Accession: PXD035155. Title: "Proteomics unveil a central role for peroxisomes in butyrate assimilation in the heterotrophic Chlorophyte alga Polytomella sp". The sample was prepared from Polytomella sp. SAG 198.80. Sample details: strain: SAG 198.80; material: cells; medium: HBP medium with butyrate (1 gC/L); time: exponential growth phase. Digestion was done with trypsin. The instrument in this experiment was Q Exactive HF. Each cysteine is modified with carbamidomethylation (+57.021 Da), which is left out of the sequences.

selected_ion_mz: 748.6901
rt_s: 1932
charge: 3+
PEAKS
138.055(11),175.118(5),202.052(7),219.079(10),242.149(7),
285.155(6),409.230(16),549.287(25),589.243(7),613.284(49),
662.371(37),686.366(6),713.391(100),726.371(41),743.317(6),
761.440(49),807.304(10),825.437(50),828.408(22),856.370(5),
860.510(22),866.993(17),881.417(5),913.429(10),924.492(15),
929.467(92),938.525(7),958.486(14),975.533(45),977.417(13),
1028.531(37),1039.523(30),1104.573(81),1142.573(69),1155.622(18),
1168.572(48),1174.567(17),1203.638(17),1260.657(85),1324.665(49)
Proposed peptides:
#1 AM(+15.99)IDSSADLGVEDVVIGM(+15.99)PHR [firm, 99%]
Molecular formula: C93H154N26O34S2
Mass error: -3.4 ppm
Source protein: 2-oxoglutarate dehydrogenase, mitochondrial (PPAR00522_LOCUS21743, A0A7S0YTI5)
Annotation: 175.12 (y1); 219.08 (b2); 409.23 (y3); 549.29 (y5-CH4SO); 613.28 (y5); 662.37 (y6-CH4SO); 726.37 (y6); 743.32 (b8-CH4SO); 761.44 (y7-CH4SO); 807.30 (b8); 825.44 (y7); 860.51 (y8-CH4SO); 924.49 (y8); 975.53 (y9-CH4SO); 977.42 (b10); 1039.52 (y9); 1104.57 (y10-CH4SO); 1168.57 (y10); 1203.64 (y11-CH4SO); 1260.66 (y12-CH4SO); 1324.67 (y12)